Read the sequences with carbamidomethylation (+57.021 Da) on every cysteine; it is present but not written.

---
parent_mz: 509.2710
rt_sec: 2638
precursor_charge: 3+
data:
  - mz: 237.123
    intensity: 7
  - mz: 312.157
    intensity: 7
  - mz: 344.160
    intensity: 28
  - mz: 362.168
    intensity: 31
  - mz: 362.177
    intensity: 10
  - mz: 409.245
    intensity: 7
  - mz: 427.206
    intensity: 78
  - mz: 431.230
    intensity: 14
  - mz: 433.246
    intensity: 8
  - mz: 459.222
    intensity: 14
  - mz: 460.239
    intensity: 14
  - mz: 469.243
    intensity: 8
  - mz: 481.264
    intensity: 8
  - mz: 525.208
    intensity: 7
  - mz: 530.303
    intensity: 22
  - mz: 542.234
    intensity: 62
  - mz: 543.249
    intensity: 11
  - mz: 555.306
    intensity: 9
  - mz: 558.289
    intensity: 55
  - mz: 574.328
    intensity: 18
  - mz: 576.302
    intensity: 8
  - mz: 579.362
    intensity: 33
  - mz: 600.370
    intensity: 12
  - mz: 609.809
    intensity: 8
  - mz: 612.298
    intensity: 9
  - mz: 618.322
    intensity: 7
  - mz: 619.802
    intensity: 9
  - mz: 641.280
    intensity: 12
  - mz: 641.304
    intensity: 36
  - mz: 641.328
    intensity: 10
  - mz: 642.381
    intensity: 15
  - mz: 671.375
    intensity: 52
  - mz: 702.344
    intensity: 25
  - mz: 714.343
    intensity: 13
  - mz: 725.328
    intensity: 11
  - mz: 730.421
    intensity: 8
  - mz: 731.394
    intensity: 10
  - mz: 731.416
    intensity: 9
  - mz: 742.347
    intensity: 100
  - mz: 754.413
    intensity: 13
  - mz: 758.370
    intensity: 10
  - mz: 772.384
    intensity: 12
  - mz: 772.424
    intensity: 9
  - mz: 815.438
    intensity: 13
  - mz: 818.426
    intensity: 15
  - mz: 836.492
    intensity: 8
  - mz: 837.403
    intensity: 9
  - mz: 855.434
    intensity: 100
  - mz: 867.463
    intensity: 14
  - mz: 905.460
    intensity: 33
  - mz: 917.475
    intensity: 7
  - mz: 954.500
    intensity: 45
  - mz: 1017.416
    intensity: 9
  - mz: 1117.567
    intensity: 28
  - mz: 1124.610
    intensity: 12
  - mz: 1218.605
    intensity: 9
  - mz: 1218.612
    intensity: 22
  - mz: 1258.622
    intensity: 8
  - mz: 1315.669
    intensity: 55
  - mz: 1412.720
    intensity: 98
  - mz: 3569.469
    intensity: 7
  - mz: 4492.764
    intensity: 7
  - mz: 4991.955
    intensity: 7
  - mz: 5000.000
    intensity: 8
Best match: LPPTYVLTVDHDR (prob. 0.99)
Modifications: none; Molecular formula: C69H108N18O21; Explained intensity: 59%; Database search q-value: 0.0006; Measured neutral mass: 1524.791 Da; Stretches of unproven order: H11-R13
Fragment ions:
427.206,y3
542.234,y4
641.304,y5
742.347,y6
855.434,y7
954.500,y8
1117.567,y9
1218.612,y10
609.809,y10++
1315.669,y11
1412.720,y12
409.245,b4
671.375,b6
525.208,y4-NH3
725.328,y6-NH3
469.243,y8-NH3++
459.222,int. PPTY
558.289,int. PPTYV
574.328,int. PTYVL

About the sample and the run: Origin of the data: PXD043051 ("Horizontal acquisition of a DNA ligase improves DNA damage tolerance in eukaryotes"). The sample derives from Adineta vaga. Sample conditions: material: whole animal soluble protein extract. Digestion: trypsin. Mass spectrometer: timsTOF Pro.